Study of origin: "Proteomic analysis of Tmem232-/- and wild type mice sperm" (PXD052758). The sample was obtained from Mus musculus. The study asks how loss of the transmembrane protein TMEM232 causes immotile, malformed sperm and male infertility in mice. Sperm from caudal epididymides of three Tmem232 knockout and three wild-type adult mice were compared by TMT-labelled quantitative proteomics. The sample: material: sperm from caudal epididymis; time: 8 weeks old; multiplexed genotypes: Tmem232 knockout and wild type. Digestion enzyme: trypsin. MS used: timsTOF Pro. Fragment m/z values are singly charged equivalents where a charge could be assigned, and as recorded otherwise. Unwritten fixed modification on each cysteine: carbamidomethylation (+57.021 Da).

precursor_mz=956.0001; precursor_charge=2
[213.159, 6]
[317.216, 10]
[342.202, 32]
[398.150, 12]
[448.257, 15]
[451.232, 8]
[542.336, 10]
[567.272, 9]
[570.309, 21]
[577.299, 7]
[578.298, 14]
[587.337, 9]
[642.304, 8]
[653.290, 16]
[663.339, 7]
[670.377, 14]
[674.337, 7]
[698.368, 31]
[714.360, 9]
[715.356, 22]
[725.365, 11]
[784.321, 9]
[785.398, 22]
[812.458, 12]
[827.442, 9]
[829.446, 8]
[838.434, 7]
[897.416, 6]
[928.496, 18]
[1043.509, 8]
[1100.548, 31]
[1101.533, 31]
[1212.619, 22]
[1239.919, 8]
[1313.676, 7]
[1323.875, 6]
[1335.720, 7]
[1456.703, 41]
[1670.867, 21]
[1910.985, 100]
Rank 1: LEVLDQIGDTLHEMLGK
ID confidence: 0.98
Calculated monoisotopic mass: 1909.9819 Da | Matched intensity: 58% | Cleavages seen: 12 of 16 | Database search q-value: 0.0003 | From protein: Fibrous sheath-interacting protein 2 (Fsip2, A2ARZ3) | Measured neutral mass: 1909.986 Da
Assigned peaks:
317.216: y3
342.202: b3
398.150: internal HEM
448.257: y4
570.309: b5
577.299: y5
670.377: a6
698.368: b6
714.360: y6
785.398: y14²⁺
827.442: y7
928.496: y8
1043.509: y9
1100.548: y10
1456.703: y13
1910.985: prec